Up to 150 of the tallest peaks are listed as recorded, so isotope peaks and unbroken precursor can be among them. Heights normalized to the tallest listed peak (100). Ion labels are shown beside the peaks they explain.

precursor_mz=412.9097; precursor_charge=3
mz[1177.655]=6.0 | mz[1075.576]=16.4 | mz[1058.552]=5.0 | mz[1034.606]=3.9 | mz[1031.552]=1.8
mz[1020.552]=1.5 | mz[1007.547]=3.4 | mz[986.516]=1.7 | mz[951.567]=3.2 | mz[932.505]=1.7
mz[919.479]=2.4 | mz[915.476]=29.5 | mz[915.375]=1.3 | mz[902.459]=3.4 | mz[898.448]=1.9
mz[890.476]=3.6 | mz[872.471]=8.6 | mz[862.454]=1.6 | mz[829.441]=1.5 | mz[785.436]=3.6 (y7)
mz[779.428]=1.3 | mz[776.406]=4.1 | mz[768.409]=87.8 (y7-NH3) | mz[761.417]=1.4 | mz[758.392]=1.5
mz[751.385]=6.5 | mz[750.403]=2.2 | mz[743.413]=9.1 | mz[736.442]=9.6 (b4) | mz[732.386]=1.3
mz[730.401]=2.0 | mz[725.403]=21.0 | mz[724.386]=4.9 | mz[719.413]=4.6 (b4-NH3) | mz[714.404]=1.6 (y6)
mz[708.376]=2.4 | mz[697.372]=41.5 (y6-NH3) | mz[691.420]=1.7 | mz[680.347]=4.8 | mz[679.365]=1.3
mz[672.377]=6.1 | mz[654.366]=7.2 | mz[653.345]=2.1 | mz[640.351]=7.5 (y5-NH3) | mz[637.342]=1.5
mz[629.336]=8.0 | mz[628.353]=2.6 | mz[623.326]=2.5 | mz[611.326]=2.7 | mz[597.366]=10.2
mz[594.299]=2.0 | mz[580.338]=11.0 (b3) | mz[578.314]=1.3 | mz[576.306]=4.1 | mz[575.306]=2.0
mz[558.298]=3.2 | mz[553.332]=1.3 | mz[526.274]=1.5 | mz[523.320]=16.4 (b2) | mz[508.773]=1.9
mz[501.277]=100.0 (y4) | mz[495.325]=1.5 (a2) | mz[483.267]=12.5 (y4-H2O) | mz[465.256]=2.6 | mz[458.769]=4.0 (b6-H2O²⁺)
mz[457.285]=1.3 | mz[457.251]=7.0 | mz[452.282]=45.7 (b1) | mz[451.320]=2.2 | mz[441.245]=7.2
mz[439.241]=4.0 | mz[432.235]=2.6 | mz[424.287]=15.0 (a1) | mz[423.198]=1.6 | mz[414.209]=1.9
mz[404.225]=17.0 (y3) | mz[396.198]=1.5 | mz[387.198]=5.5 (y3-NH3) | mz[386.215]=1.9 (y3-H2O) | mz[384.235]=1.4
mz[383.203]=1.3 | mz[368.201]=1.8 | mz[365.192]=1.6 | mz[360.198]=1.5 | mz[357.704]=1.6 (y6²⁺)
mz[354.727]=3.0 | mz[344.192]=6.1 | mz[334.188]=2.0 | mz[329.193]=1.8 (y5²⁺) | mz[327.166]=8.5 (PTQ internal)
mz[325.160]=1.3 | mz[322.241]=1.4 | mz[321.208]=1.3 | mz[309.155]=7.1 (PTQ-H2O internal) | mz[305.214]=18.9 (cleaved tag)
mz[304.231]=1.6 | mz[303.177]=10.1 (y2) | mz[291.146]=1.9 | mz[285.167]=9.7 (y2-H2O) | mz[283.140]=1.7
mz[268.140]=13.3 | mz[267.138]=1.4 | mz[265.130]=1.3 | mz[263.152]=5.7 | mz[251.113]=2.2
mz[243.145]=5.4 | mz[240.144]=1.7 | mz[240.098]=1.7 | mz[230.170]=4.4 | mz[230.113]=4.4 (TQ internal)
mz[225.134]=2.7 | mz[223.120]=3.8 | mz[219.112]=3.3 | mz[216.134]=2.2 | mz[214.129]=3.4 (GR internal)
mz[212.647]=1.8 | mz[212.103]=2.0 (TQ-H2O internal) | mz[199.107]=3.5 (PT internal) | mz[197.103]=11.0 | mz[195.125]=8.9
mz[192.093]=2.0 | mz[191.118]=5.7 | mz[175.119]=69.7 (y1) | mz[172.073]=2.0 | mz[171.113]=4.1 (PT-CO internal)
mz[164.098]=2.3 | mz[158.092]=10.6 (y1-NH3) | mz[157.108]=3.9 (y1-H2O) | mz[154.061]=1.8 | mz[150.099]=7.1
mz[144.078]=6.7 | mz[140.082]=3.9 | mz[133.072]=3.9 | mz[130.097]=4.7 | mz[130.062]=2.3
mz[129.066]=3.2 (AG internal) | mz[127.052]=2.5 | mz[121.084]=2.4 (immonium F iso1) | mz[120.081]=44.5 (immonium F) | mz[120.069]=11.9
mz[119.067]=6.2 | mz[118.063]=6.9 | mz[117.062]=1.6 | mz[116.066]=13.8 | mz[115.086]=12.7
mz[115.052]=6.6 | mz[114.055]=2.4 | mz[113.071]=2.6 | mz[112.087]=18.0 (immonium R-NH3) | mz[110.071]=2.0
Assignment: [+304.2071]-FAGRPTQR (0.99)
PTMs: a TMTpro tag on the N-terminus; Formula: C48[13C]7H90N16[15N]2O14; Calculated mass: 1235.7059 Da; Protein's organism: Mus musculus; Observed mass: 1235.707 Da

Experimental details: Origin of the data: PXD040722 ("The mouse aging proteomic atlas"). organism=Mus musculus. Protein cleavage by trypsin. Mass spectrometer used: Orbitrap Fusion Lumos.